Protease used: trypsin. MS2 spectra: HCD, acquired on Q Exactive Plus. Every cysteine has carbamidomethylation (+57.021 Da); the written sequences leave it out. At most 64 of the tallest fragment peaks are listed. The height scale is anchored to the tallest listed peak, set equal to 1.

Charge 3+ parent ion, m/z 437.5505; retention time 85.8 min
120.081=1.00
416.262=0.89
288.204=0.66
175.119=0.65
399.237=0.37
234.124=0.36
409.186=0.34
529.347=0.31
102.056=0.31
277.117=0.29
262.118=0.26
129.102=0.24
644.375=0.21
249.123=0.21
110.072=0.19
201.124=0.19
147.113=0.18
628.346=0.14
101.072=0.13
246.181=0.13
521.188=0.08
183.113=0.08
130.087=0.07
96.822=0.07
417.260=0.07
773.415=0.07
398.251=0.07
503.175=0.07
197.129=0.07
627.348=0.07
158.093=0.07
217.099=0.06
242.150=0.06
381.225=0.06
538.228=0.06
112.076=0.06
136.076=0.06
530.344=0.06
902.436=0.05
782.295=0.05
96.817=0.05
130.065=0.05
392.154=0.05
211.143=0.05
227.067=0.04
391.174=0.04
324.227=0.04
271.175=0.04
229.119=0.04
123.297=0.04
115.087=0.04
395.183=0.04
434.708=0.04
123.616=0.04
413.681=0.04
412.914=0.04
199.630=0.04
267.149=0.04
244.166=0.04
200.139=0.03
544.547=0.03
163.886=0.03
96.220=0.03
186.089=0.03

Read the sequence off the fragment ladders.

A neutral mass of 1309.630 Da follows from the precursor at m/z 437.5505 with charge 3+.

From a start of water plus a proton (19.018), the y ions read from the C-terminal end:
y1 175.119: +156.101 = R
y2 288.204: +113.085 = L/I
y3 416.262: +128.058 = Q
y4 529.347: +113.085 = L/I
y5 644.375: +115.028 = D
y6 773.415: +129.040 = E
The whole peptide (MH+) lies 537.22 above the last y ion, matching a gap, left open

We read the b series from the N-terminus, starting from a proton (1.007):
b2 262.118: +261.111 = a gap that could be F + N
b3 409.186: +147.068 = F
b4 538.228: +129.042 = E
b6 782.295: +244.067 = a gap that could be D + E

Partial sequence: <261.111>FEEDLQLR. Read L as L or I.

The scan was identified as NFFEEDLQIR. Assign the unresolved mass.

NF weighs 261.111, for the gap of 261.111.
The peptide's calculated mass is 1309.630 Da.

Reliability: 0.99
What each peak is: 175.12 -> y1, 288.20 -> y2, 416.26 -> y3, 529.35 -> y4, 644.38 -> y5, 773.42 -> y6, 262.12 -> b2, 409.19 -> b3, 538.23 -> b4, 782.30 -> b6, 158.09 -> y1-NH3, 271.18 -> y2-NH3, 398.25 -> y3-H2O, 399.24 -> y3-NH3, 627.35 -> y5-NH3, 391.17 -> b3-H2O, 234.12 -> a2, 201.12 -> int. DL-CO, 229.12 -> int. DL, 242.15 -> int. LQ, 249.12 -> int. FE-CO, 277.12 -> int. FE, 521.19 -> int. FEED, 101.07 -> imm(Q), 102.06 -> imm(E), 120.08 -> imm(F)